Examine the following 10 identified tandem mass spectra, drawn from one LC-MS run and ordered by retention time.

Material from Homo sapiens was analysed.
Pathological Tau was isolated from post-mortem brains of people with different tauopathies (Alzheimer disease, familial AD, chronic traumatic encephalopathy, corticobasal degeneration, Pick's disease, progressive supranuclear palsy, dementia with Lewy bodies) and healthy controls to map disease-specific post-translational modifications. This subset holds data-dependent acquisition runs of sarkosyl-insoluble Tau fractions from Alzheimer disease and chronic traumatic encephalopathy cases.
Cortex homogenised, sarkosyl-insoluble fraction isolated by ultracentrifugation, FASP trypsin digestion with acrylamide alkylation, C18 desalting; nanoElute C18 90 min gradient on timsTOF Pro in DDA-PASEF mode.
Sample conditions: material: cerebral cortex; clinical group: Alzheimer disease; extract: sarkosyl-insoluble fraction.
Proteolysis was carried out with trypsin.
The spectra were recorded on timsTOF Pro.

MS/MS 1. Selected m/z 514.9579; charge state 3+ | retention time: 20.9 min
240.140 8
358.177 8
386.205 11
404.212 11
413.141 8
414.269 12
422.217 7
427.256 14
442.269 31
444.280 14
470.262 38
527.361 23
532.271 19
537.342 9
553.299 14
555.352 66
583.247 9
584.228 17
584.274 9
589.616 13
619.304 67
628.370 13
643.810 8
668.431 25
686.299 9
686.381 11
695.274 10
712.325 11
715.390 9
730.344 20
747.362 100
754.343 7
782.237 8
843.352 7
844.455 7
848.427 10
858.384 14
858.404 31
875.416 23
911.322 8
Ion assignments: y3 at 404.21, y4 at 532.27, y5 at 619.30, y6 at 747.36, y7 at 875.42, y12^2+ at 715.39, b4 at 442.27, b5 at 555.35, b6 at 668.43, y3-18 at 386.21, y6-17 at 730.34, y7-17 at 858.40, b5-18 at 537.34, a4 at 414.27, EALI internal at 427.26
ID: IKEALIQQSQEQK (prob. 99%)
From protein: Coiled-coil domain-containing protein 91 (CCDC91, Q7Z6B0)
Observed mass: 1541.852 Da
Order not fixed by the main ion series: K2-A4, E11-K13

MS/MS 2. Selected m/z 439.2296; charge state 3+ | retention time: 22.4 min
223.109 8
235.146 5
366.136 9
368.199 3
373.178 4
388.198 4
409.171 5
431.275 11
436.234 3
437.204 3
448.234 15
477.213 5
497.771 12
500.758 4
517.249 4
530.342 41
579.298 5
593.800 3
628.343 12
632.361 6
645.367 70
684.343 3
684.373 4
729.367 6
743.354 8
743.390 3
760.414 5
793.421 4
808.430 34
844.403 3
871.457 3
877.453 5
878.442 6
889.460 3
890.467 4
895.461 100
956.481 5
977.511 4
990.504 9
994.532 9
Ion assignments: y3 at 431.28, y4 at 530.34, y5 at 645.37, y6 at 808.43, y7 at 895.46, y7^2+ at 448.23, y8 at 994.53, y8^2+ at 497.77, y9^2+ at 579.30, y5-17 at 628.34, y7-18 at 877.45, y7-17 at 878.44, y8-17 at 977.51
ID: SAYVSYDVQKR (prob. 99%)
From protein: Transmembrane protein 106B (TMEM106B, Q9NUM4)
Observed mass: 1314.667 Da
Order not fixed by the main ion series: S1-A2, Q9-R11
Further peaks fit a co-eluting peptide: LNVTEQEKIDK/3 at m/z 439.57, with y5 at 632.36, y6 at 760.41, y7 at 889.46, y8 at 990.50

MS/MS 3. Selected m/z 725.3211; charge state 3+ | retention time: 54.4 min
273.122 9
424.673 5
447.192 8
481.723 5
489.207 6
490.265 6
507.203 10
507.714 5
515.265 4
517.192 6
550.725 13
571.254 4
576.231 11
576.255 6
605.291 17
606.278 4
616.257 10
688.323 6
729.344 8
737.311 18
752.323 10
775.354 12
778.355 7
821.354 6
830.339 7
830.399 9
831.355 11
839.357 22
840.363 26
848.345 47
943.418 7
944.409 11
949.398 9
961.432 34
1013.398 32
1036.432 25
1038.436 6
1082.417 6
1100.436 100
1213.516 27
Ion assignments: y4 at 490.27, y5 at 605.29, y6 at 752.32, y7 at 839.36, y8 at 1013.40, y8^2+ at 507.20, y9 at 1100.44, y9^2+ at 550.73, y10 at 1213.52, b4 at 447.19, b5 at 576.23, b8 at 848.35, b9 at 961.43, y6-64 at 688.32, y7-64 at 775.35, y7-18 at 821.35, y9-64 at 1036.43, y9-18 at 1082.42, b8-18 at 830.34, b9-18 at 943.42, b9-17 at 944.41, SGQ internal at 273.12
ID: MTVDESGQLISC(pam)SM(ox)DDTVR (prob. 99%)
From protein: WD repeat-containing protein 1 (WDR1, O75083)
Observed mass: 2172.941 Da
Order not fixed by the main ion series: M1-D4, S6-Q8, D16-R19

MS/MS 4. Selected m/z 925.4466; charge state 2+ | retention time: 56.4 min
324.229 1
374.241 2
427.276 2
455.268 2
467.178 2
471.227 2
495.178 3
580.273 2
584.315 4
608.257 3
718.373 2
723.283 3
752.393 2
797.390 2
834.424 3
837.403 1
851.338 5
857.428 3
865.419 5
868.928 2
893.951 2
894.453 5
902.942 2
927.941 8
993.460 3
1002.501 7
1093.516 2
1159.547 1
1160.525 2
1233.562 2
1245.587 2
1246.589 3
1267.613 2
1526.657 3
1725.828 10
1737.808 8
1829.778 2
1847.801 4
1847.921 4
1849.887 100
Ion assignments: y3 at 374.24, y6 at 718.37, y7 at 865.42, y8 at 993.46, y12 at 1526.66, b3 at 324.23, b4 at 455.27, b5 at 584.32, b7 at 857.43, b10 at 1233.56, a4 at 427.28, prec at 1849.89
ID: LPLMEC(pam)VQM(ox)TQDVQK (prob. 90%)
From protein: ATP-dependent 6-phosphofructokinase, platelet type (PFKP, Q01813)
Observed mass: 1848.879 Da
Order not fixed by the main ion series: L1-L3, C6-V7, Q11-D12, V13-K15

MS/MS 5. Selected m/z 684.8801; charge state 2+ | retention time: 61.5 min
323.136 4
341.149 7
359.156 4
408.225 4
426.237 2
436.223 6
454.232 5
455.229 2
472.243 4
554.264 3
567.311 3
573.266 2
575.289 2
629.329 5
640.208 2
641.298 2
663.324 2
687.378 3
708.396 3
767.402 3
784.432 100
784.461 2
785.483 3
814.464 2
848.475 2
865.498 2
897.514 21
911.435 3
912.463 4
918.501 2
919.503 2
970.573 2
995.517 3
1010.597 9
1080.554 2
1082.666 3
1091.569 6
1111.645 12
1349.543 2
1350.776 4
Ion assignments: y6 at 687.38, y7 at 784.43, y8 at 897.51, y9 at 1010.60, y10 at 1111.65, b3 at 359.16, b4 at 472.24, y7-17 at 767.40, b3-18 at 341.15, b4-18 at 454.23, b5-18 at 567.31
ID: EQTLLPVNDALR (prob. 90%)
From protein: Phosphatidylinositol-3,5-bisphosphate 3-phosphatase MTMR6 (MTMR6, Q9Y217)
Observed mass: 1367.746 Da
Order not fixed by the main ion series: E1-Q2, V7-R12

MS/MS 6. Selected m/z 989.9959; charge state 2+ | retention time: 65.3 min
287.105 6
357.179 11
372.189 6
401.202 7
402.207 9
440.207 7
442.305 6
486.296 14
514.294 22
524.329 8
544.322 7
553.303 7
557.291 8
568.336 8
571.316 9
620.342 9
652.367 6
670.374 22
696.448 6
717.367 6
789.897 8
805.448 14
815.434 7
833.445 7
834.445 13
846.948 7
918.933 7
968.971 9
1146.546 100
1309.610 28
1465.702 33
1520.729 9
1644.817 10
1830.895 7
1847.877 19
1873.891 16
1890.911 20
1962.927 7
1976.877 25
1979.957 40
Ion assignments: y5 at 620.34, y10 at 1146.55, y11 at 1309.61, y13 at 1465.70, y14^2+ at 789.90, b4 at 401.20, b5 at 514.29, b6 at 571.32, b7 at 670.37, b8 at 833.45, y6-18 at 717.37, y17-17 at 1890.91, b6-18 at 553.30, b7-18 at 652.37, b8-18 at 815.43, a5 at 486.30, a8 at 805.45
ID: AESLIGVYPEQGDC(pam)VISK (prob. 90%)
From protein: Structural maintenance of chromosomes protein 1A (SMC1A, Q14683)
Observed mass: 1977.977 Da
Order not fixed by the main ion series: A1-L4, P9-D13, C14-K18

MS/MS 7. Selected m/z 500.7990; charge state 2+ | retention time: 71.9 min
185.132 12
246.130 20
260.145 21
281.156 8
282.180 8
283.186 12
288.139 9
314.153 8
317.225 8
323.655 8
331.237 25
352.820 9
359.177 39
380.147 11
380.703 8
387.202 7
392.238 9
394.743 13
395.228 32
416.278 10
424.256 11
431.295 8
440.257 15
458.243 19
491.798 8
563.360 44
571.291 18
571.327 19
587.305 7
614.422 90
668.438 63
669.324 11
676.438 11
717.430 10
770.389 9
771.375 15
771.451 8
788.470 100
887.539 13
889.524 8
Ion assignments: y3 at 331.24, y6 at 614.42, y7 at 788.47, y7^2+ at 394.74, y8 at 887.54, b5 at 571.29, y7-17 at 771.45, a3 at 359.18, C(pam)I-28 internal at 260.15, C(pam)I internal at 288.14, VC(pam)IA internal at 458.24
ID: (ac)-AVC(pam)IAVIAK (prob. 99%)
From protein: Trafficking protein particle complex subunit 2-like protein (TRAPPC2L, Q9UL33)
Observed mass: 999.583 Da
Order not fixed by the main ion series: I4-A5, I7-K9

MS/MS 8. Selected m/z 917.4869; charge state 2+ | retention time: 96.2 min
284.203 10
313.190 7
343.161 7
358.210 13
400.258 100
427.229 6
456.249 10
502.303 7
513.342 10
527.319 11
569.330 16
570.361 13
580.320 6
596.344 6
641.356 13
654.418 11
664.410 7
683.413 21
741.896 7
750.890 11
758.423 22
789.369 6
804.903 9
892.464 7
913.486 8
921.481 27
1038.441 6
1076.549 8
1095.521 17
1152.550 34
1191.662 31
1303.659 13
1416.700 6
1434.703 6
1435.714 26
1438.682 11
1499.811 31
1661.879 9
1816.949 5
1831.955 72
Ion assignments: y4 at 400.26, y5 at 513.34, y6 at 570.36, y8 at 758.42, y9 at 921.48, y10 at 1095.52, y11 at 1152.55, b6 at 569.33, b9 at 913.49, b10 at 1076.55, b14 at 1434.70, b7-18 at 664.41, b14-18 at 1416.70, GLGD internal at 343.16
ID: ILGLGDLGC(pam)YGMGIPVGK (prob. 90%)
From protein: NADP-dependent malic enzyme, mitochondrial (ME3, Q16798)
Observed mass: 1832.959 Da
Order not fixed by the main ion series: I1-D6, G11-M12, P15-K18

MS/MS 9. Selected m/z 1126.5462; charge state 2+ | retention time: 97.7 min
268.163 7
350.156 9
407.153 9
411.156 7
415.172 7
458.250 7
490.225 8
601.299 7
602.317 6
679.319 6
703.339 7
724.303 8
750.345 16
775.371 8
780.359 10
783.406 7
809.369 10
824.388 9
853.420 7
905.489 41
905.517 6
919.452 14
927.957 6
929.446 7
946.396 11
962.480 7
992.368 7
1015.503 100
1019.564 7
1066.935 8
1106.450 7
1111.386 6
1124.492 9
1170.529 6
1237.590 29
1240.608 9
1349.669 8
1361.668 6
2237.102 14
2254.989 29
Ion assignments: y3 at 458.25, y5 at 750.35, y8 at 1015.50, b3 at 350.16, b6 at 679.32, b7 at 780.36, b10 at 1124.49, b11 at 1237.59
ID: MAFLDTTGC(pam)LIPPAYEPWR (prob. 90%)
From protein: Syntaxin-binding protein 5 (STXBP5, Q5T5C0)
Observed mass: 2251.078 Da
Order not fixed by the main ion series: M1-F3, L4-T6, G8-L10, P12-A14, Y15-E16, P17-R19

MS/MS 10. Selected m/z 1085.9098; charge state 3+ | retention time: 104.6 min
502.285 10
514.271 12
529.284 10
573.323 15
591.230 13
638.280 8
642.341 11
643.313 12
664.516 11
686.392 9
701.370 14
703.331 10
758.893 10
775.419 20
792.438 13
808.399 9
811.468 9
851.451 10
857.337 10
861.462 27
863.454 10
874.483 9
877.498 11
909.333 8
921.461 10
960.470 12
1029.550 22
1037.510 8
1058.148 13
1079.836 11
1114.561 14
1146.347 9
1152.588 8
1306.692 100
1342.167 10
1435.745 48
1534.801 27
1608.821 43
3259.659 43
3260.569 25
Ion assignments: y7 at 775.42, y8 at 874.48, y12 at 1306.69, y13 at 1435.75, y14 at 1534.80, b5 at 502.29, b6 at 573.32, b7 at 701.37, b10 at 1029.55, b15 at 1608.82, y14-18^2+ at 758.89
ID: TSTLVAQSQIGFIDFIVEPTFSVLTDVAEK (prob. 90%)
From protein: Dual specificity calcium/calmodulin-dependent 3',5'-cyclic nucleotide phosphodiesterase 1B (PDE1B, Q01064)
Observed mass: 3254.708 Da
Order not fixed by the main ion series: T1-V5, S8-I10, G11-F15, P19-S22, L24-K30